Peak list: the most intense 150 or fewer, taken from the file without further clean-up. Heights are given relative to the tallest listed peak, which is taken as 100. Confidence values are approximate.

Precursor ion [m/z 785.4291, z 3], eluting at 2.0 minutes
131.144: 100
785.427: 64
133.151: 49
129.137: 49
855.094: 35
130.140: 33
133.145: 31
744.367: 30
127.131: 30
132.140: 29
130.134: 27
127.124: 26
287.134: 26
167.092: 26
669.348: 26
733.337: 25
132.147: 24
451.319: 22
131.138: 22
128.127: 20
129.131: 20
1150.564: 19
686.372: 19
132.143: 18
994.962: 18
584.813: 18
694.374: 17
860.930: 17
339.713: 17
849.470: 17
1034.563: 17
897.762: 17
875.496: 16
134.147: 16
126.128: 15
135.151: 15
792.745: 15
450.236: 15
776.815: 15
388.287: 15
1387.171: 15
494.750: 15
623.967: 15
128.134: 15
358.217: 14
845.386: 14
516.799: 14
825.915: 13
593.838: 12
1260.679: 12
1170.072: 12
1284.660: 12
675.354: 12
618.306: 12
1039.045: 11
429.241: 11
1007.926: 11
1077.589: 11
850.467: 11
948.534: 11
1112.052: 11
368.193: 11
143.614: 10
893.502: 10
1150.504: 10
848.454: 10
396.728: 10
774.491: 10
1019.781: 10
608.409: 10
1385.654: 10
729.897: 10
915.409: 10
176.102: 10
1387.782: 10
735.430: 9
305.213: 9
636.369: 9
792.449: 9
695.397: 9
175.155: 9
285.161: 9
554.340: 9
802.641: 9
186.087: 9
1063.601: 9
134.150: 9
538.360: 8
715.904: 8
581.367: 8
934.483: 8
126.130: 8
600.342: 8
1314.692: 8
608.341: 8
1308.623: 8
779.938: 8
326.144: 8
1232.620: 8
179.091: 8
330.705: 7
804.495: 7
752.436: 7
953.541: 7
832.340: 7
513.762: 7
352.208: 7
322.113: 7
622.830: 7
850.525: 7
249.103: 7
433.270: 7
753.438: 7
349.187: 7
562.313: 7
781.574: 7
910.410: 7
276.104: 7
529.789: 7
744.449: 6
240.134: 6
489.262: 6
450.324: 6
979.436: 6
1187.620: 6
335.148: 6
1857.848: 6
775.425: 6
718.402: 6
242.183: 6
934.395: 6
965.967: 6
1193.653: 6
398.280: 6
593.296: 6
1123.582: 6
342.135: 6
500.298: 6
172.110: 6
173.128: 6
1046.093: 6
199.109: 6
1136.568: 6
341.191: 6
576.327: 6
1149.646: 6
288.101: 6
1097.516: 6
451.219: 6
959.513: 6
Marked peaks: 126.13 reporter, 126.13 reporter, 127.12 reporter, 127.13 reporter, 128.13 reporter, 128.13 reporter, 129.13 reporter, 129.14 reporter, 130.13 reporter, 130.14 reporter, 131.14 reporter, 131.14 reporter, 132.14 reporter, 132.14 reporter, 132.15 reporter, 133.15 reporter, 133.15 reporter, 134.15 reporter, 134.15 reporter, 135.15 reporter, 305.21 whole tag, 396.73 b5++, 451.32 y1, 489.26 y6++, 529.79 y7-H2O++, 622.83 y9-NH3++, 695.40 y3, 718.40 b4-NH3, 735.43 b4, 775.43 b5-NH3, 785.43 precursor+++, 792.45 b5, 849.47 y5, 850.47 y5 M+1, 875.50 b6-H2O, 893.50 b6, 959.51 y6-H2O, 1187.62 y8-NH3, 1260.68 b10-H2O
Assignment: NTSK[TMTpro]GTVTGQVQGPEDK[TMTpro], fair, 65%

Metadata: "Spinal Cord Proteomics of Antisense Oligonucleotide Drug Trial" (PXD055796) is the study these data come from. The sample was prepared from Homo sapiens. Conditions of this sample: run type: fraction series; material: spinal cord tissue; extract: high-pH reversed-phase peptide fraction; fraction: 62. Digestion was done with trypsin. Precursors were fragmented using HCD; instrument: Orbitrap Astral.